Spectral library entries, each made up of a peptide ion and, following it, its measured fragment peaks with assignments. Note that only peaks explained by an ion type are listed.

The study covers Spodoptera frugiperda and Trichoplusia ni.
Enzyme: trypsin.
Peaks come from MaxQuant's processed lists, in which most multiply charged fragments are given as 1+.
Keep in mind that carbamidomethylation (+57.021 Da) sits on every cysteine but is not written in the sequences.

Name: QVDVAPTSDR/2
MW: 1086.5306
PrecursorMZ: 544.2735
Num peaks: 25
175.119 163 y(1)
200.140 322 a(2)
210.124 102 b(2)-H2O
211.108 63 b(2)-NH3
228.135 65 b(2)
286.140 11 internal-DVA
288.144 92 y(5)²⁺
290.145 12 y(2)
325.151 153 b(3)-H2O
326.134 155 b(3)-NH3
343.161 77 b(3)
377.179 32 y(3)
424.221 64 b(4)-H2O
425.202 111 b(4)-NH3
478.226 48 y(4)
495.253 93 b(5)-H2O
557.268 15 y(5)-H2O
558.250 61 y(5)-NH3
575.279 961 y(5)
629.290 42 y(6)-NH3
646.316 650 y(6)
745.385 287 y(7)
843.391 13 y(8)-NH3
860.412 999 y(8)
959.484 104 y(9)
Probability correct: 0.99

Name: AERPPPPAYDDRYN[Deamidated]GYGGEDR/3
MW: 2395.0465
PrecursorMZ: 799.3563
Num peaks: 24
136.076 13 imm Y
175.119 45 y(1)
290.146 43 y(2)
329.194 22 a(3)
357.188 121 b(3)
550.224 27 internal-YDDR
683.327 15 b(12)²⁺
753.317 248 y(7)
816.436 12 b(8)
868.343 43 y(8)
923.391 19 y(16)²⁺
1031.401 21 y(9)
1094.528 124 b(10)
1111.483 25 b(20)²⁺
1187.513 41 y(10)
1209.552 39 b(11)
1302.538 148 y(11)
1643.744 320 b(14)
1748.720 18 y(15)
1942.820 59 y(17)
2021.865 45 y(18)-H2O
2039.875 178 y(18)
2106.916 65 b(19)
2396.058 999 prec
Probability correct: 0.99

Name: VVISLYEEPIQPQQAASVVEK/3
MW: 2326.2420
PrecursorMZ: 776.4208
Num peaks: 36
129.103 29 y(1)-H2O
136.076 71 imm Y
147.113 77 y(1)
171.149 126 a(2)
183.149 83 internal-PI-CO
198.125 14 internal-QP-CO
199.144 174 b(2)
201.123 34 internal-IS
211.143 61 internal-PI
226.119 95 internal-QP
258.146 31 y(2)-H2O
276.156 67 y(2)
293.114 29 internal-YE
339.202 152 internal-PIQ
354.177 58 internal-QPQ
375.225 53 y(3)
381.246 105 b(4)-H2O
399.263 33 b(4)
422.155 60 internal-YEE
425.215 21 internal-PQQA
468.244 22 internal-EPIQ
471.259 25 y(9)-H2O²⁺
493.233 22 internal-SLYE
494.335 34 b(5)-H2O
561.322 75 y(5)
583.285 21 internal-PQQAAS
583.813 31 y(11)-H2O²⁺
632.360 64 y(6)
697.895 33 y(13)²⁺
703.397 78 y(7)
804.446 21 b(7)
814.434 61 y(8)-NH3
831.459 94 y(8)
933.493 91 b(8)
1056.571 999 y(10)
1167.611 53 y(11)-NH3
Probability correct: 0.99